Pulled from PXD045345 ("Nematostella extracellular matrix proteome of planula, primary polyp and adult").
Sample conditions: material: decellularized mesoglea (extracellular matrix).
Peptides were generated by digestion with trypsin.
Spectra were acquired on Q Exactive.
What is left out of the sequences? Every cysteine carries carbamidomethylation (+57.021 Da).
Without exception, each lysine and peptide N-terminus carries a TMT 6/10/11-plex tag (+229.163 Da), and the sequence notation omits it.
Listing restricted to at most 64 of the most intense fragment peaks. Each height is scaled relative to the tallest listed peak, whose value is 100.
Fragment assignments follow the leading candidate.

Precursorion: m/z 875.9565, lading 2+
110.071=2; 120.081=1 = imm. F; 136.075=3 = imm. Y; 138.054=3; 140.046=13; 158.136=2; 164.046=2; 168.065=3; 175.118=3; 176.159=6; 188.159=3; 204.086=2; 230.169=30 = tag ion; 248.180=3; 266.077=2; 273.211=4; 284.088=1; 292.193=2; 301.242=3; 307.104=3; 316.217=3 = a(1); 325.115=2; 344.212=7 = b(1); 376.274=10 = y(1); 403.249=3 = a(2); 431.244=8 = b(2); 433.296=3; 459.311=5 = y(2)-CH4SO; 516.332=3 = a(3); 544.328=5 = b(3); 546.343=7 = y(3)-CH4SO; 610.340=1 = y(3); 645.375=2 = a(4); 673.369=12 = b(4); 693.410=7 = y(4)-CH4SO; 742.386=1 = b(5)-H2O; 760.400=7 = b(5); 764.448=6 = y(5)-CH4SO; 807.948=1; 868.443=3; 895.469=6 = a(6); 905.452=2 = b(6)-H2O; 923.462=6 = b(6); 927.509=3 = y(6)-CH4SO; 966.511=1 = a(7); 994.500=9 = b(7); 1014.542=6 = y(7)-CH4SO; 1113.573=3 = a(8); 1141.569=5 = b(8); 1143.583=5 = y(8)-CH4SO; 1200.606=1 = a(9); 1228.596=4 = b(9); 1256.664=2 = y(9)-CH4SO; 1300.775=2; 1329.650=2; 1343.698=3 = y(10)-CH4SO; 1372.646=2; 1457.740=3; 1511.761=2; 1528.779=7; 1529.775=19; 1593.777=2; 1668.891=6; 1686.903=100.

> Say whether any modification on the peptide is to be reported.
Yes. Modification entry: oxidation on M10.

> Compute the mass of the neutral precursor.
Neutral mass: 1749.898 Da; formula: (m/z − 1.00728) × 2.

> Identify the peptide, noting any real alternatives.
NSLESYAFSM[Oxidation]K [very strong]

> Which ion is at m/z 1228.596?
The peak at m/z 1228.596 belongs to b(9), i.e. the first 9 residues (NSLESYAFS), charge 1+.

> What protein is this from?
Heat shock protein 70 (NEMVEDRAFT_v1g195315, A7T144), residues 541 to 551.